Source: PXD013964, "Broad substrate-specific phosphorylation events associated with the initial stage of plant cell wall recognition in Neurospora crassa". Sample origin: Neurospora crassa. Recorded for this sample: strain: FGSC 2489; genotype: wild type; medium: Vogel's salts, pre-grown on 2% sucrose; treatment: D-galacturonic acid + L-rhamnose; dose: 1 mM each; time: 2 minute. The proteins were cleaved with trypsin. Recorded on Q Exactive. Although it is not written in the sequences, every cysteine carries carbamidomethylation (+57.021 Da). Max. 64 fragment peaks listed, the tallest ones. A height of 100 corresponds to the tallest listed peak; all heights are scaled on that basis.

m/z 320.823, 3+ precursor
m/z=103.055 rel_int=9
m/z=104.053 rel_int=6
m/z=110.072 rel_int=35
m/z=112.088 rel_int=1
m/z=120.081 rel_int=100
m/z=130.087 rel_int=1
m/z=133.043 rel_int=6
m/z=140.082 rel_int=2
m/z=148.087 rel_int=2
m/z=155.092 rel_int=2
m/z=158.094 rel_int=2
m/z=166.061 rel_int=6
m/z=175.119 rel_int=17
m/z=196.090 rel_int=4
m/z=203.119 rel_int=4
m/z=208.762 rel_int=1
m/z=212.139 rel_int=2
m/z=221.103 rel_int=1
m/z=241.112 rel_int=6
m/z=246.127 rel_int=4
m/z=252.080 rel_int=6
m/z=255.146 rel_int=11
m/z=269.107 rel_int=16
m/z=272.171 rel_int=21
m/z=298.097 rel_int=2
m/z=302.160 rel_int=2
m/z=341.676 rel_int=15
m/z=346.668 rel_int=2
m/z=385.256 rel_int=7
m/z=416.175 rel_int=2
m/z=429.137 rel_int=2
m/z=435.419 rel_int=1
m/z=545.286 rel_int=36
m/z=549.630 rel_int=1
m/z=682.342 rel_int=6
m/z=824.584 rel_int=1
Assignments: imm M 104.053, imm H 110.072, imm R-NH3 112.088, imm F 120.081, imm C(cam) 133.043, y1-NH3 158.094, y1 175.119, int. MH-CO 241.112, y2-NH3 255.146, int. MH 269.107, y2 272.171, int. HC 298.097, y5 2+ 341.676, y3 385.256, b3 416.175, int. MHC 429.137, y4 545.286, y5 682.342
Match: FMHCLPR, probability 99%
Mods: only the fixed ones | Molecular formula: C42H65N13O9S2 | Intensity explained: 85% | Cleavages seen: 5 of 6 | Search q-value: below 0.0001 | From protein: Ornithine carbamoyltransferase, mitochondrial (arg-12, Q1K5I2) | Location: 314-320 | Order not shown by the fragments: F1-M2